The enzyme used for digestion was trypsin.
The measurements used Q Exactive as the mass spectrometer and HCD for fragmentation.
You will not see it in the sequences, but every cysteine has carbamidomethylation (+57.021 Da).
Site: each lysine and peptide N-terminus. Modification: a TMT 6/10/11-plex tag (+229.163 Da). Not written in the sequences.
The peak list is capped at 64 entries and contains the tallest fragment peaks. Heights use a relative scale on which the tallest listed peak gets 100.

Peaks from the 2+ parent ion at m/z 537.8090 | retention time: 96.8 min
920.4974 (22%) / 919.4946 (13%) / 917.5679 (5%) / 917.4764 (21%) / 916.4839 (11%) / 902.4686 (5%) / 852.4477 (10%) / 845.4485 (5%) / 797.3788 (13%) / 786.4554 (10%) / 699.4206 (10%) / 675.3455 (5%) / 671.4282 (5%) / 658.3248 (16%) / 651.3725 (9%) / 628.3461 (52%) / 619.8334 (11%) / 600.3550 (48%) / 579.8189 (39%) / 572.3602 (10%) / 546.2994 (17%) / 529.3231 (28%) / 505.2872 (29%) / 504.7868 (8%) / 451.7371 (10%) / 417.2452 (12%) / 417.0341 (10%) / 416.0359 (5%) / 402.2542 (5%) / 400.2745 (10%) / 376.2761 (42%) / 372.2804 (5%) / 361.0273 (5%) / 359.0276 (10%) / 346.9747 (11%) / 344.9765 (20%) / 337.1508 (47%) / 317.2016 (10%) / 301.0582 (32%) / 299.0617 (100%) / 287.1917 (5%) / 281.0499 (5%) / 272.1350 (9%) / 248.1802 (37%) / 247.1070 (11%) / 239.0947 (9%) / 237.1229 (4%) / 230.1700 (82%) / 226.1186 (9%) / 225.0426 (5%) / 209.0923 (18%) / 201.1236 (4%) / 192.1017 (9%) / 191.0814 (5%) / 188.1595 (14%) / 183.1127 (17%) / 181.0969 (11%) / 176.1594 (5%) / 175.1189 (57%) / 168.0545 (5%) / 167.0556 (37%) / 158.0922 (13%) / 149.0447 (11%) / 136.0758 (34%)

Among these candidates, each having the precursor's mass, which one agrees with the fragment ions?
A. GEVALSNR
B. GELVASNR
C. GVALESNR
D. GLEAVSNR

Select D (GLEAVSNR). b and y ions that find a matching peak: 4 for A, 6 for B, 4 for C and 9 for D.

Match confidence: 99%
Ion assignments:
m/z 158.0922: y(1)-NH3
m/z 175.1189: y(1)
m/z 230.1700: intact tag
m/z 272.1350: y(2)-NH3
m/z 287.1917: b(1)
m/z 372.2804: a(2)
m/z 400.2745: b(2)
m/z 529.3231: b(3)
m/z 546.2994: y(5)
m/z 572.3602: a(4)
m/z 600.3550: b(4)
m/z 671.4282: a(5)
m/z 675.3455: y(6)
m/z 699.4206: b(5)
m/z 786.4554: b(6)